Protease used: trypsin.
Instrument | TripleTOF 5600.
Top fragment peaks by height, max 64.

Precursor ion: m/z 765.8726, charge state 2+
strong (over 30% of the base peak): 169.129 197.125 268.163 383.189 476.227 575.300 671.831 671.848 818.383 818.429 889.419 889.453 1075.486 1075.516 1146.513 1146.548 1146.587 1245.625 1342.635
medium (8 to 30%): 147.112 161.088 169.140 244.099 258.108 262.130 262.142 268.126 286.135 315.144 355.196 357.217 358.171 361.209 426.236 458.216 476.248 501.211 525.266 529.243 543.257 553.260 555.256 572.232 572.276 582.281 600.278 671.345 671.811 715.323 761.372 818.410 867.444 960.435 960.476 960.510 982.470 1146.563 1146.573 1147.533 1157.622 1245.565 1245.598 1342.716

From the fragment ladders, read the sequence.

Precursor (2+) at m/z 765.8726: neutral mass 1529.731 Da.

In the y series, reading runs from the C-terminus and begins at water plus a proton (19.018):
y1 147.112: +128.094 = K
y2 262.142: +115.030 = D
y3 361.209: +99.067 = V
y4 476.227: +115.018 = D
y5 575.300: +99.073 = V
y6 761.372: +186.072 = W
y7 818.410: +57.038 = G
y8 889.453: +71.043 = A
y9 960.476: +71.023 = A
y10 1075.516: +115.040 = D
y11 1146.548: +71.032 = A
y12 1245.598: +99.050 = V
From the end of the y ladder to the whole peptide (MH+): 285.14 = possibly E + R, or V + W

Partial sequence: <gap 285.14>VADAAGWVDVDK.

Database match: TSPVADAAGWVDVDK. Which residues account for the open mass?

TSP weighs 285.132, for the gap of 285.14.
Peptide mass: 1529.736 Da (calculated).

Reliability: 99%
Fragment ions: 147.112 is y1; 258.108 is internal-ADA; 262.142 is y2; 268.126 is b3-H2O; 268.163 is internal-PVA; 286.135 is b3; 315.144 is internal-AGW; 355.196 is internal-SPVA; 361.209 is y3; 383.189 is internal-PVAD; 458.216 is y4-H2O; 476.227 is y4; 525.266 is internal-PVADAA; 529.243 is y10-H2O^2+; 553.260 is b6-H2O; 575.300 is y5; 671.831 is y13^2+; 761.372 is y6; 818.410 is y7; 889.453 is y8; 960.476 is y9; 1075.516 is y10; 1146.548 is y11; 1245.598 is y12